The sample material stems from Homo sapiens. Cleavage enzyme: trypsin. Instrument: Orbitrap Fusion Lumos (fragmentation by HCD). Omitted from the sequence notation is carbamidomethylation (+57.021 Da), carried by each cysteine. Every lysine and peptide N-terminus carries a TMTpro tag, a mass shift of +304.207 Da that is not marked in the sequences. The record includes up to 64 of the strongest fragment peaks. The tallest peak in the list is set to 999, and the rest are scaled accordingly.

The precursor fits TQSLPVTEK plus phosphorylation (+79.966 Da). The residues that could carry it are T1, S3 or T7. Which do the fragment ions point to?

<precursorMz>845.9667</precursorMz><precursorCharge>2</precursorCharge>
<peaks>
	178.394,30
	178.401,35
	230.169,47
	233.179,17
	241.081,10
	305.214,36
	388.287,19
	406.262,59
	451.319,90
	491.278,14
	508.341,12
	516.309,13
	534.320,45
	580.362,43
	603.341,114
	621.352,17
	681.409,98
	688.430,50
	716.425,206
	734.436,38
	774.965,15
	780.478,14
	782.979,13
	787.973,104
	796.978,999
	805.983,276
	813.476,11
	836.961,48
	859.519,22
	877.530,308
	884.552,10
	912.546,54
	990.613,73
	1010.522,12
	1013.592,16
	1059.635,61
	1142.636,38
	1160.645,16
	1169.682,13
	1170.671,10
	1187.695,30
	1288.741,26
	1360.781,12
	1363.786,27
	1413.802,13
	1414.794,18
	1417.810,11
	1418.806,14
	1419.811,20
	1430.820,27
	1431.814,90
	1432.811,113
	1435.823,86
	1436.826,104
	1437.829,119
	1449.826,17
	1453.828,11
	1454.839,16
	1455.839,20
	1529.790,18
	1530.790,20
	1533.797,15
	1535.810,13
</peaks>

It is on S3, making the peptide TQS(ph)LPVTEK. Ion evidence (b1 at 406.262 and b2 at 534.320) fits S3, not T1. The site that agrees with y3 at 681.409, y5 at 877.530 and y6 at 990.613 is S3 and not T7.

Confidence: confident
Peak annotations: y1 = 451.319; y2 = 580.362; y3 = 681.409; y4 = 780.478; y5 = 877.530; y6 = 990.613; b1 = 406.262; b2 = 534.320; b6 = 1010.522; y5-H2O = 859.519; y7-H3PO4 = 1059.635; y8-H3PO4 = 1187.695; b2-H2O = 516.309; b3-H3PO4 = 603.341; b4-H3PO4 = 716.425; b5-H3PO4 = 813.476; b6-H3PO4 = 912.546; b7-H3PO4 = 1013.592; b8-H3PO4 = 1142.636; p-H3PO4++ = 796.978; p-H2O++ = 836.961; tag ion = 305.214